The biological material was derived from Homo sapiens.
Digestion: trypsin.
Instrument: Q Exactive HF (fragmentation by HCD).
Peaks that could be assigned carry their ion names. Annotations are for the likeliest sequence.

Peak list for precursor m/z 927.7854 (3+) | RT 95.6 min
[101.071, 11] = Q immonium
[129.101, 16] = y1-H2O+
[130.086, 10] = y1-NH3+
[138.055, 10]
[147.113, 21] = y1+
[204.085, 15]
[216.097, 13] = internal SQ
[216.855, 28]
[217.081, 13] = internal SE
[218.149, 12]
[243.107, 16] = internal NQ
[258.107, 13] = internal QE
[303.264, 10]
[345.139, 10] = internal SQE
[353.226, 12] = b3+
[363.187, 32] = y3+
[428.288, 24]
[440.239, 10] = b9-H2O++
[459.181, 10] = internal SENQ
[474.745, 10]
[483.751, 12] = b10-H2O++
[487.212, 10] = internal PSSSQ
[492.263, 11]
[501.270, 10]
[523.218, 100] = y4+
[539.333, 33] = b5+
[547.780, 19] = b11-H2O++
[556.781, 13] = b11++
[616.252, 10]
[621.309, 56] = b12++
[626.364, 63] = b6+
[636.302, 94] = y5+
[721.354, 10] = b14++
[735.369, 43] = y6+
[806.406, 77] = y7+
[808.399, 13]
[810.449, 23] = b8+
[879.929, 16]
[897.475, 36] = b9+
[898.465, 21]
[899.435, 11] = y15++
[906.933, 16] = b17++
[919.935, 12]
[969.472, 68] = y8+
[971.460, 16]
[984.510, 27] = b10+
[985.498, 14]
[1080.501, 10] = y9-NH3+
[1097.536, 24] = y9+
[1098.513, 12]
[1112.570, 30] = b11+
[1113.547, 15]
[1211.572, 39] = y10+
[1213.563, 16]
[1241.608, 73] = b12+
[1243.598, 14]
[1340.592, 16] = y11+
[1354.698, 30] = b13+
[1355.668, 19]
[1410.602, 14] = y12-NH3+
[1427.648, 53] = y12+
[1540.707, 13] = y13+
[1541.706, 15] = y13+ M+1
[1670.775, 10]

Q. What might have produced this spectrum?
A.
* RPVSVSPSSSQEISENQYAVIC(cam)SEK [99%]

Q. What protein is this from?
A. Syntaxin-binding protein 5 (STXBP5, Q5T5C0), residues 897 to 921.

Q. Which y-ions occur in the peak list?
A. y1, y3, y4, y5, y6, y7, y8, y9, y10, y11, y12, y13 and y15.

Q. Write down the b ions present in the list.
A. b3, b5, b6, b8, b9, b10, b11, b12, b13, b14 and b17.

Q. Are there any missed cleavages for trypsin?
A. There are none.